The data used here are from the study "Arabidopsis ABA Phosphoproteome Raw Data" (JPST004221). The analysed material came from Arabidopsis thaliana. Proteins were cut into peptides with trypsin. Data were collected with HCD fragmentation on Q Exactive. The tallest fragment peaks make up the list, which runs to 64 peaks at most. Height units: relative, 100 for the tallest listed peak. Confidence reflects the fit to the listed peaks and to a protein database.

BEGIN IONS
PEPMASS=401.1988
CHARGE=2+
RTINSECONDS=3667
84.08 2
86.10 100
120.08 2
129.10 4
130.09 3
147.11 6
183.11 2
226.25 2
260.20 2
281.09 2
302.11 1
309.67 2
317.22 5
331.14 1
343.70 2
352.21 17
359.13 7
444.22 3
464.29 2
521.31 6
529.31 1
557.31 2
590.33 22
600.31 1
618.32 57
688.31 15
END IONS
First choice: IS[Phospho]GFGLK, probability 99%
Formula: C34H57N8O12P | Precursor mass error: -0.4 ppm | Explained intensity: 72% | Bond coverage: 6 of 6 | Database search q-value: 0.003 | Protein: Potassium transporter 13 (POT13, Q8LPL8) | Protein positions: 203-209 | Precursor neutral mass: 800.383 Da
Identified fragments: 84.08 = imm(K-NH3), 86.10 = imm(L/I), 120.08 = imm(F), 129.10 = y1-H2O, 130.09 = y1-NH3, 147.11 = y1, 183.11 = b2-H3PO4, 260.20 = y2, 281.09 = b2, 317.22 = y3, 352.21 = precursor-H3PO4 2+, 444.22 = b5-H3PO4, 464.29 = y4, 521.31 = y5, 557.31 = b6-H3PO4, 590.33 = y6-H3PO4, 688.31 = y6